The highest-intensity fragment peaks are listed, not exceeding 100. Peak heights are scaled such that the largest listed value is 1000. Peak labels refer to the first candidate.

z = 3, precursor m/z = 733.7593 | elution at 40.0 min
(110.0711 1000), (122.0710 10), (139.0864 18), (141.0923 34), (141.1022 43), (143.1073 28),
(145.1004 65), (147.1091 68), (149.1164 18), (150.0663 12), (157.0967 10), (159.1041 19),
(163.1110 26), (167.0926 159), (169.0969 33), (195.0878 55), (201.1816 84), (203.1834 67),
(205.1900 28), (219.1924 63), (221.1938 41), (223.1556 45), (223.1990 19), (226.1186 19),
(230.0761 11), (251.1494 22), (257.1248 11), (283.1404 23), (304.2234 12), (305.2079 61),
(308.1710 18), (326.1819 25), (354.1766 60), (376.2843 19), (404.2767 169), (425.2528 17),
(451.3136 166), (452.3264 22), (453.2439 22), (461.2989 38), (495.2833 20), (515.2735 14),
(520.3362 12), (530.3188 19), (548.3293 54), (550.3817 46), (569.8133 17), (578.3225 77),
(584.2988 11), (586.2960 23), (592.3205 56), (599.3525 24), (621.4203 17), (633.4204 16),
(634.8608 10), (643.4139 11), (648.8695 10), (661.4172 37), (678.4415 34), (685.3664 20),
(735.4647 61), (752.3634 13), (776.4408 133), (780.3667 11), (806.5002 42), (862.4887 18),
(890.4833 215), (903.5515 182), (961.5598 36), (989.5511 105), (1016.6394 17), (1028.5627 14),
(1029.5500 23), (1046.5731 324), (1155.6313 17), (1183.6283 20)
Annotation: 451.3136 is y1; 550.3817 is y2; 621.4203 is y3; 678.4415 is y4; 735.4647 is y5; 806.5002 is y6; 903.5515 is y7; 1016.6394 is y8; 404.2767 is b1; 461.2989 is b2; 548.3293 is b3; 661.4172 is b4; 776.4408 is b5; 890.4833 is b6; 989.5511 is b7; 1046.5731 is b8; 1183.6283 is b9; 592.3205 is b9²⁺; 648.8695 is b10²⁺; 530.3188 is b3-H2O; 643.4139 is b4-H2O; 1028.5627 is b8-H2O; 1029.5500 is b8-NH3; 376.2843 is a1; 520.3362 is a3; 633.4204 is a4; 862.4887 is a6; 961.5598 is a7; 1155.6313 is a9; 141.1022 is internal PA-CO; 157.0967 is internal VG; 167.0926 is internal GH-CO; 169.0969 is internal PA; 195.0878 is internal GH; 223.1556 is internal HL-CO; 226.1186 is internal PAG; 230.0761 is internal DN; 251.1494 is internal HL; 257.1248 is internal AGGA; 283.1404 is internal PAGG; 308.1710 is internal GHL; 354.1766 is internal PAGGA; 453.2439 is internal PAGGAV; 110.0711 is imm(H)
Ranked matches: {"(itraq8)-VGSLDNVGHLPAGGAVK(itraq8)": 0.99}
PTMs: an iTRAQ 8-plex tag on the N-terminus and an iTRAQ 8-plex tag on K17 | Elemental formula: C83[13C]14H163N27[15N]2O28 | Monoisotopic mass: 2198.2633 Da | Precursor error: -3.3 ppm | Bonds covered: 16 of 16

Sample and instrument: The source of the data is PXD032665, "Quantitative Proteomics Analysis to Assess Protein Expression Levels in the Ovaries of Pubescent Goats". Sample organism: Capra hircus. The proteins had been digested by trypsin. Measurements were performed with Q Exactive HF as the instrument.